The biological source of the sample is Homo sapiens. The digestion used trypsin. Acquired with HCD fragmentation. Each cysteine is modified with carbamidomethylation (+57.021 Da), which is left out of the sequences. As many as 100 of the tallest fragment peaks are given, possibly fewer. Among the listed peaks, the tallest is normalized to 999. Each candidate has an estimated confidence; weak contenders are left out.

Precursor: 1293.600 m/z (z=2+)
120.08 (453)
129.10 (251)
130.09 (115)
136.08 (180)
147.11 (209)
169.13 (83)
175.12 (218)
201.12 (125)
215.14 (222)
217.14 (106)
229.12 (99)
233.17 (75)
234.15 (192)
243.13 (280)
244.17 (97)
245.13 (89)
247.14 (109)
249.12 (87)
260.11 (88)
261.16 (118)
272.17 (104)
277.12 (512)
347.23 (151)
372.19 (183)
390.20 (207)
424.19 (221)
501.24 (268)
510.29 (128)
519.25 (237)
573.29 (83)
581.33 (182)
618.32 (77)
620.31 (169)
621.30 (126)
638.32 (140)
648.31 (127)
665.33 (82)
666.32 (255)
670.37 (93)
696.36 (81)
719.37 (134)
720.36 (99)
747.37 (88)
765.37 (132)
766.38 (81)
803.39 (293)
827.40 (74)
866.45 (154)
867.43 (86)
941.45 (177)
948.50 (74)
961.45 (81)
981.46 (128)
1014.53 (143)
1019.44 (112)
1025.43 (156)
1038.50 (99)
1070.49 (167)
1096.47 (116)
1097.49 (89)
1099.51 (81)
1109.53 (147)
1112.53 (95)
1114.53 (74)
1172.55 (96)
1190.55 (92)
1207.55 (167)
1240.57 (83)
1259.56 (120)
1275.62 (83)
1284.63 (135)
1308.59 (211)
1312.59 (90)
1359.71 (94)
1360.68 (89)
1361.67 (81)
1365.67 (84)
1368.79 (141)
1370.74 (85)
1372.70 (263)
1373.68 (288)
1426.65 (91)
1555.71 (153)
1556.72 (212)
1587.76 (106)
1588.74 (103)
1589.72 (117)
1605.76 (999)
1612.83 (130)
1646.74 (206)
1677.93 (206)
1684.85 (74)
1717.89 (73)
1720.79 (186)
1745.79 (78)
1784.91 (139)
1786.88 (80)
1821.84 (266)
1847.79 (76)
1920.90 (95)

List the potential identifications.
ELFEFVTDPSITHENMDAYLSK (99%)

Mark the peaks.
F immonium at 120.08, y1-H2O at 129.10, y1-NH3 at 130.09, Y immonium at 136.08, y1 at 147.11, VT internal at 201.12, a2 at 215.14, LF-CO internal at 233.17, y2 at 234.15, b2 at 243.13, FV internal at 247.14, FE-CO internal at 249.12, LF internal at 261.16, FE internal at 277.12, y3 at 347.23, b3-H2O at 372.19, b3 at 390.20, FEF internal at 424.19, b4-H2O at 501.24, y4 at 510.29, b4 at 519.25, y5 at 581.33, a5 at 638.32, b5-H2O at 648.31, PSITHE internal at 665.33, b5 at 666.32, y6 at 696.36, b6-H2O at 747.37, y14 2+ at 803.39, y7 at 827.40, b7 at 866.45, y8 at 941.45, b8 at 981.46, y9 at 1070.49, y20 2+ at 1172.55, y10 at 1207.55, y11 at 1308.59, b12-H2O at 1361.67, y14-H2O at 1587.76, y14-NH3 at 1588.74, y14 at 1605.76, y15 at 1720.79, y16 at 1821.84, y17 at 1920.90

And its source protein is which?
Serine/threonine-protein kinase RIO1 (RIOK1, Q9BRS2), residues 380 to 401.

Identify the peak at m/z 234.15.
m/z 234.15, ion y2, the last 2 residues (SK), charge 1+.

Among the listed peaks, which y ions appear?
y1, y2, y3, y4, y5, y6, y7, y8, y9, y10, y11, y14, y15, y16, y17 and y20.